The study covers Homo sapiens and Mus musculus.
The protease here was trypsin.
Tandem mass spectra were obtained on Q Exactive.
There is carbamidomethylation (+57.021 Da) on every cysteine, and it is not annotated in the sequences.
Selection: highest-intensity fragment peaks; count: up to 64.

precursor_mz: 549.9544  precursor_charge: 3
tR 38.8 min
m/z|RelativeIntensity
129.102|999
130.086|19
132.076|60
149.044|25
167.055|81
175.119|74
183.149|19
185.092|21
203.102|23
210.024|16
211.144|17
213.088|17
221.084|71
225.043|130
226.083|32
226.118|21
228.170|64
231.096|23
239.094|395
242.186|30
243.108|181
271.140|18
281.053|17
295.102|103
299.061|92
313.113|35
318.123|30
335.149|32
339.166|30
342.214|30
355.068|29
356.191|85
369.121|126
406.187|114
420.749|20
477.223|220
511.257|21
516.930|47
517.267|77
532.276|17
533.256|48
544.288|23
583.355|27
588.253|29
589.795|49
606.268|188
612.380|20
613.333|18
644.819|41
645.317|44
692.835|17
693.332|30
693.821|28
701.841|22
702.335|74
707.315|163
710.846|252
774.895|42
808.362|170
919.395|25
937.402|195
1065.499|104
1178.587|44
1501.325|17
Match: VKNQLKETTEAACR
Assignment confidence: 0.99
Modified residues: only the fixed ones; Monoisotopic mass: 1646.8410 Da; Precursor error: +0.2 ppm; Backbone bonds with an ion: 13 of 13; Protein match: Glutathione S-transferase kappa 1 (GSTK1, Q9Y2Q3); Location: 164-177; Measured neutral mass: 1646.841 Da; Residues whose order the peaks leave open: none
Identified fragments:
175.12,y1
185.09,internal TT-H2O
203.10,internal TT
211.14,b2-NH3
213.09,internal ET-H2O
228.17,b2
231.10,internal ET
242.19,internal LK
243.11,internal NQ
318.12,y2-NH3
335.15,y2
342.21,b3
356.19,internal NQL
406.19,y3
420.75,b7++
477.22,y4
516.93,y13+++
517.27,y13+++ isotope
533.26,y9++
583.36,b5
588.25,y5-H2O
589.80,y10++
606.27,y5
613.33,b11-NH3++
644.82,y11-H2O++
645.32,y11-NH3++
701.84,y12-H2O++
702.34,y12-NH3++
707.32,y6
710.85,y12++
774.90,y13++
808.36,y7
919.40,y8-H2O
937.40,y8
1065.50,y9
1178.59,y10